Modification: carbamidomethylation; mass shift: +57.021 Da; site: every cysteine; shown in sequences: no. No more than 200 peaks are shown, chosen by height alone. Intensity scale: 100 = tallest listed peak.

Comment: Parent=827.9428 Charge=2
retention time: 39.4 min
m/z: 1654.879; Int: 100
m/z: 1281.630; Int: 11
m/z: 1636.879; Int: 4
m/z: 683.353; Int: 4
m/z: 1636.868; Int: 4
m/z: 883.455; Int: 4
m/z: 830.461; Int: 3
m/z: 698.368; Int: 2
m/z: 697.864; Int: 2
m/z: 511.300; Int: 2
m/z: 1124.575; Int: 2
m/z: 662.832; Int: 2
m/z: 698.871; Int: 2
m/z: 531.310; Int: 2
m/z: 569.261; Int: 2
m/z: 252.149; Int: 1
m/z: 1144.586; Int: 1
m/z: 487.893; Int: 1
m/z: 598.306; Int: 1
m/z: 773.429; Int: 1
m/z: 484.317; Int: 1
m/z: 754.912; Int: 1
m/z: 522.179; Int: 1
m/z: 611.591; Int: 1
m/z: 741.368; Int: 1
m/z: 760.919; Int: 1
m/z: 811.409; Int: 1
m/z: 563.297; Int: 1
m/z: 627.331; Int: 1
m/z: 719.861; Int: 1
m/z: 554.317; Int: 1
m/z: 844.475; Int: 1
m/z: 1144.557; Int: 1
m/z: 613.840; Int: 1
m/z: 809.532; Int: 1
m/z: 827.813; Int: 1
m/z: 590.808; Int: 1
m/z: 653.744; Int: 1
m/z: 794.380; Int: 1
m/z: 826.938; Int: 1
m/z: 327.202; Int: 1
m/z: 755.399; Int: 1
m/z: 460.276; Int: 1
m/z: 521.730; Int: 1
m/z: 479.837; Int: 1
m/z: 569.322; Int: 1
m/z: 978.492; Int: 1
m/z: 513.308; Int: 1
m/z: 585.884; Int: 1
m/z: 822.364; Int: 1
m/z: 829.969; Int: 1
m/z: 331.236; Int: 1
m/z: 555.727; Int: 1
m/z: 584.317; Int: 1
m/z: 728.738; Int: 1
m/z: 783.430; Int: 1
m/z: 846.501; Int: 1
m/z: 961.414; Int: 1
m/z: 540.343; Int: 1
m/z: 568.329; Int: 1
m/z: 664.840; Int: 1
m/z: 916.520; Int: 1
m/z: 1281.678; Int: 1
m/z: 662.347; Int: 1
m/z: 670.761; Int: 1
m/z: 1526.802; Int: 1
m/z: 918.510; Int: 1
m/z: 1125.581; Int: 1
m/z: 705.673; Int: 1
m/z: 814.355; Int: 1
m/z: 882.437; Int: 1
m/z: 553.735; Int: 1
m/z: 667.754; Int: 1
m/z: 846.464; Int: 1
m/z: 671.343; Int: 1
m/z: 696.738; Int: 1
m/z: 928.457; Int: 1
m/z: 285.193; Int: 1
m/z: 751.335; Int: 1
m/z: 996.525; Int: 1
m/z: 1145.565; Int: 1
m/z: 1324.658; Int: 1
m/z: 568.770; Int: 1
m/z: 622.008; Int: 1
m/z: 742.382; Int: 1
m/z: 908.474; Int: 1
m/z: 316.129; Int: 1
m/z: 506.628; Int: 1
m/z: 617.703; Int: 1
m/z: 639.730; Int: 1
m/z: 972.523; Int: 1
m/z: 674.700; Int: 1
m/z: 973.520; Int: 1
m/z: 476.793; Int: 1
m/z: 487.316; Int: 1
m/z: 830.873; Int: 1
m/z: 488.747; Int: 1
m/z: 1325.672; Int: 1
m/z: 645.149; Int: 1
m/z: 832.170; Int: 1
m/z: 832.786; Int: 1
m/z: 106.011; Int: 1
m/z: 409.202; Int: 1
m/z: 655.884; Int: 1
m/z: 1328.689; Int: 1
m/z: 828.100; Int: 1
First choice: FLLHGDGAAIEAELAK (confidence 99%)
Modifications: none; Chemical formula: C75H119N19O23; Monoisotopic mass: 1653.8726 Da; Precursor error: -1.0 ppm; Explained intensity: 66%; Cleavages seen: 10 of 15; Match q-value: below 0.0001; From protein: Phosphate acyltransferase (plsX, Q9A8I5); Location: 37-52; Order not shown by the fragments: F1-L2, G7-A8, I10-E11, L14-K16
Matched peaks:
331.236 y3
460.276 y4
511.300 b4
513.308 y5-H2O
531.310 y5
568.329 b5
598.306 b12++
662.832 b13++
683.353 b6
697.864 y14++
698.368 y14++ isotope
698.871 y14++ 2nd isotope
773.429 y7
811.409 b8
844.475 y8
882.437 b9
972.523 y10
973.520 y10 isotope
1124.575 b11
1125.581 b11 isotope
1144.586 y12
1281.630 y13
1324.658 b13
1325.672 b13 isotope
1654.879 p

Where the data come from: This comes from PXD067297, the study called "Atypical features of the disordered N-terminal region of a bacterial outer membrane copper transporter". organism=Caulobacter vibrioides NA1000. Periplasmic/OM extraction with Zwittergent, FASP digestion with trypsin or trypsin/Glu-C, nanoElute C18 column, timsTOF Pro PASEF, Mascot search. Sample conditions: strain: NA1000; medium: PYE. Digestion was done with trypsin. The mass spectrometer was timsTOF Pro.